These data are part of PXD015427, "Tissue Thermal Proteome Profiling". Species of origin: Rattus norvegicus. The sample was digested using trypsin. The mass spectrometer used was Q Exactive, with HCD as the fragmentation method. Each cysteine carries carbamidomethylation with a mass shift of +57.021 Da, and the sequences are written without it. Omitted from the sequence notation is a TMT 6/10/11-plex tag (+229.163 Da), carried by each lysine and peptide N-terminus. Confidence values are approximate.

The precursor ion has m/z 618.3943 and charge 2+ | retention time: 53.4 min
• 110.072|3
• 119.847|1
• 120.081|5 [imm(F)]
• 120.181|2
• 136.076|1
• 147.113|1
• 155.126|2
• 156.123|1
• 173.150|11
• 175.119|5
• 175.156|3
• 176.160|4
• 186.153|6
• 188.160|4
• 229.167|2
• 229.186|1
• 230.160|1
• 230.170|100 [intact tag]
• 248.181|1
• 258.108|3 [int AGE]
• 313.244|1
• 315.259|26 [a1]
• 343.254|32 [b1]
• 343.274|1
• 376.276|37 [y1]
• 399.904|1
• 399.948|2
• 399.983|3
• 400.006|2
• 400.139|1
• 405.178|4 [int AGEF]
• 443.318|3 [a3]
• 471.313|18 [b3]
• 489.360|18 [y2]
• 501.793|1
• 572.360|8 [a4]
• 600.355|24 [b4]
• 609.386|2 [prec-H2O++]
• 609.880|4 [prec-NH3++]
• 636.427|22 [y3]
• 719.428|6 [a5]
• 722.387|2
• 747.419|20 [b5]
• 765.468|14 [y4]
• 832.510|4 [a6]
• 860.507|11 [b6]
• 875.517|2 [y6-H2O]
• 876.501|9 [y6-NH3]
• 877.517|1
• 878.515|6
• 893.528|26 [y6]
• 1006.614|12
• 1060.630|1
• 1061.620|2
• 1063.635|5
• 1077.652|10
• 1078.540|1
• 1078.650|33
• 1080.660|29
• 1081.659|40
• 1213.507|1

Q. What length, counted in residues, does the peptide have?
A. Number of residues: 7.

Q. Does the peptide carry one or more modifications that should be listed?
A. No modifications to list.

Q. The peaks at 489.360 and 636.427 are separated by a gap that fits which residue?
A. The step is 147.067; phenylalanine (F) has residue mass 147.068 and matches it.

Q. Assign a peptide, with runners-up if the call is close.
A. LAGEFLK (confidence 95%)

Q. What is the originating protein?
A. Probable ATP-dependent RNA helicase DDX4 (Ddx4, Q64060), residues 476 to 482 (other genes whose proteins hold it: 1).

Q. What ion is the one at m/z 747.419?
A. mz=747.419; ion=b5; description=the first 5 residues (LAGEF), charge 1+

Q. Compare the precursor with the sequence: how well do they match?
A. The m/z calculates to 618.3918, so the error is +4.0 ppm.